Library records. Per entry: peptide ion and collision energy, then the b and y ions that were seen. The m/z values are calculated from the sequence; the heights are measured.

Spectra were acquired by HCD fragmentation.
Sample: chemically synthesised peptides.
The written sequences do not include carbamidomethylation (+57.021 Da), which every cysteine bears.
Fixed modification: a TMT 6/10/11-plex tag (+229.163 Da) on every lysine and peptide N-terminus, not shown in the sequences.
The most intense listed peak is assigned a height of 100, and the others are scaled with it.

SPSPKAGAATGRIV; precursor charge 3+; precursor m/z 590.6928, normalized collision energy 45
317.202 / 100 "b1"
635.396 / 39 "y11^2+"
577.850 / 35 "b8^2+"
727.438 / 35 "y13^2+"
501.287 / 31 "b3"
613.369 / 30 "b9^2+"
542.332 / 27 "b7^2+"
231.170 / 25 "y2"
815.473 / 24 "y9"
744.436 / 22 "y8"
478.302 / 20 "b5^2+"
678.912 / 14 "y12^2+"
692.403 / 14 "b11^2+"
616.378 / 12 "y6"
513.821 / 11 "b6^2+"
118.086 / 8 "y1"
444.293 / 8 "y4"
545.341 / 7 "y5"
687.415 / 7 "y7"
663.893 / 6 "b10^2+"
1269.784 / 6 "y11"
770.454 / 4 "b12^2+"
1383.800 / 4 "b11"
387.271 / 3 "y3"
414.255 / 3 "b2"
586.869 / 3 "y10^2+"

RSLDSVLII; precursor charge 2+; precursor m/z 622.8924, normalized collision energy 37
500.803 / 100 "b7^2+"
444.261 / 58 "b6^2+"
1000.599 / 30 "b7"
351.211 / 29 "b4^2+"
394.727 / 27 "b5^2+"
887.515 / 27 "b6"
557.345 / 15 "b8^2+"
245.186 / 13 "y2"
859.513 / 13 "y8"
701.414 / 10 "b4"
788.446 / 9 "b5"
132.102 / 4 "y1"
386.271 / 2 "b1"
1113.683 / 2 "b8"

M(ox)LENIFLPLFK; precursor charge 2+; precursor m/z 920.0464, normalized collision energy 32
733.481 / 100 "y4"
993.633 / 27 "y6"
1106.612 / 25 "b7"
376.276 / 24 "y1"
523.344 / 19 "y2"
846.565 / 17 "y5"
377.206 / 13 "b1"
1220.760 / 12 "y8"
619.332 / 10 "b3"
1349.803 / 7 "y9"
1462.887 / 7 "y10"
490.290 / 5 "b2"
1316.749 / 3 "b9"
636.428 / 2 "y3"

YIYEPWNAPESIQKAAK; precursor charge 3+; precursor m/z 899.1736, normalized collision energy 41
393.234 / 100 "b1"
798.424 / 95 "b4"
506.318 / 75 "b2"
669.381 / 54 "b3"
376.276 / 27 "y1"
518.350 / 23 "y3"
715.443 / 21 "y9^2+"
447.313 / 19 "y2"
1429.878 / 13 "y9"
875.608 / 12 "y4"
895.476 / 9 "b5"
1003.666 / 9 "y5"
602.395 / 8 "y7^2+"
750.961 / 7 "y10^2+"
502.337 / 6 "y5^2+"
1081.556 / 5 "b6"
1195.599 / 5 "b7"
1203.782 / 5 "y7"
438.308 / 4 "y4^2+"
807.983 / 4 "y11^2+"
949.549 / 4 "y13^2+"
1266.636 / 4 "b8"
558.879 / 3 "y6^2+"
1116.750 / 3 "y6"
1500.915 / 3 "y10"
1332.825 / 2 "y8"
666.916 / 1 "y8^2+"
901.022 / 1 "y12^2+"
1614.958 / 1 "y11"

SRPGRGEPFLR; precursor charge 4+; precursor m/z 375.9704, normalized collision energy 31
532.324 / 100 "y4"
514.785 / 61 "y9^2+"
435.271 / 53 "y3"
175.119 / 52 "y1"
288.203 / 51 "y2"
323.852 / 51 "b7^3+"
237.155 / 26 "b2^2+"
405.226 / 22 "b9^3+"
356.203 / 20 "b8^3+"
266.666 / 13 "y4^2+"
442.921 / 13 "b10^3+"
607.336 / 12 "b9^2+"
280.838 / 10 "b6^3+"
466.259 / 10 "y8^2+"
718.388 / 8 "y6"
261.831 / 7 "b5^3+"
314.192 / 7 "b4^2+"
317.202 / 6 "b1"
343.526 / 6 "y9^3+"
420.754 / 5 "b6^2+"
485.275 / 5 "b7^2+"
533.801 / 5 "b8^2+"
395.560 / 4 "y10^3+"
473.303 / 2 "b2"
661.367 / 2 "y5"
218.139 / 1 "y3^2+"

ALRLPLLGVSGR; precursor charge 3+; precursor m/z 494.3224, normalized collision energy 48
475.262 / 100 "y5"
285.700 / 98 "b3^2+"
301.207 / 93 "b1"
175.119 / 76 "y1"
414.291 / 74 "b2"
588.346 / 72 "y6"
798.483 / 63 "y8"
532.363 / 43 "b8^2+"
319.172 / 30 "y3"
447.310 / 30 "b6^2+"
701.430 / 30 "y7"
232.140 / 17 "y2"
390.768 / 15 "b5^2+"
911.567 / 15 "y9"
418.241 / 13 "y4"
503.852 / 13 "b7^2+"
342.242 / 11 "b4^2+"
1063.719 / 7 "b8"
570.393 / 6 "b3"
581.897 / 4 "b9^2+"
590.880 / 4 "y11^2+"
653.924 / 4 "b11^2+"
893.613 / 4 "b6"
625.413 / 2 "b10^2+"
1006.697 / 2 "b7"

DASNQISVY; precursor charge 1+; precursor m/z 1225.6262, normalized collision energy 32
745.368 / 100 "b5"
858.452 / 51 "b6"
945.484 / 46 "b7"
617.309 / 32 "b4"
345.197 / 16 "b1"
503.266 / 16 "b3"
1044.552 / 14 "b8"
416.234 / 13 "b2"

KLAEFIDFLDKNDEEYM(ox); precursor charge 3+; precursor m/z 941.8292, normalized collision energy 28
638.389 / 100 "b7^2+"
329.117 / 66 "y2"
1248.185 / 56 "b15^2+"
711.924 / 52 "b8^2+"
580.876 / 49 "b6^2+"
825.979 / 48 "b10^2+"
166.053 / 45 "y1"
768.466 / 45 "b9^2+"
1004.608 / 27 "b11^2+"
1329.717 / 27 "b16^2+"
524.334 / 26 "b5^2+"
1183.664 / 22 "b14^2+"
1119.143 / 20 "b13^2+"
450.800 / 19 "b4^2+"
1288.557 / 19 "y8"
1061.629 / 15 "b12^2+"
1173.530 / 12 "y7"
816.272 / 8 "y6"
1275.771 / 7 "b7"
386.278 / 6 "b3^2+"
1160.744 / 6 "b6"
1548.709 / 6 "y10"
458.159 / 5 "y3"
701.324 / 5 "y9^2+"
1047.660 / 5 "b5"
1401.641 / 5 "y9"
587.202 / 3 "y4"
702.229 / 3 "y5"
900.592 / 3 "b4"
294.218 / 2 "b1^2+"
350.760 / 2 "b2^2+"
587.428 / 2 "b1"
644.782 / 2 "y8^2+"
774.858 / 2 "y10^2+"
1422.840 / 2 "b8"
1663.736 / 2 "y11"
700.512 / 1 "b2"

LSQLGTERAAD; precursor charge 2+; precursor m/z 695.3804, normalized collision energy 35
558.345 / 100 "b3"
557.825 / 95 "b8^2+"
628.862 / 93 "b10^2+"
1047.506 / 81 "y10"
343.254 / 77 "b1"
671.429 / 52 "b4"
432.220 / 51 "y4"
593.343 / 39 "b9^2+"
430.286 / 37 "b2"
728.450 / 37 "b5"
958.541 / 34 "b7"
719.332 / 33 "y7"
832.416 / 30 "y8"
829.498 / 27 "b6"
205.082 / 17 "y2"
960.474 / 16 "y9"
561.263 / 8 "y5"
134.045 / 7 "y1"
662.310 / 6 "y6"
276.119 / 3 "y3"

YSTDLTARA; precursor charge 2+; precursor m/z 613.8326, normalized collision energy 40
696.340 / 100 "b4"
531.325 / 57 "y5"
809.424 / 20 "b5"
393.234 / 19 "b1"
834.432 / 16 "y8"
910.472 / 13 "b6"
581.313 / 8 "b3"
981.509 / 8 "b7"
246.156 / 7 "y2"
317.193 / 7 "y3"
569.309 / 7 "b8^2+"
480.266 / 6 "b2"
418.241 / 5 "y4"
646.352 / 5 "y6"
747.400 / 5 "y7"

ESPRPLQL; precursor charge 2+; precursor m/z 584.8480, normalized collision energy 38
398.729 / 100 "b5^2+"
519.301 / 81 "b7^2+"
455.271 / 52 "b6^2+"
909.536 / 22 "b6"
350.203 / 16 "b4^2+"
260.160 / 11 "y2"
132.102 / 6 "y1"
470.297 / 5 "y4"
796.451 / 2 "b5"
1037.594 / 2 "b7"
359.213 / 1 "b1"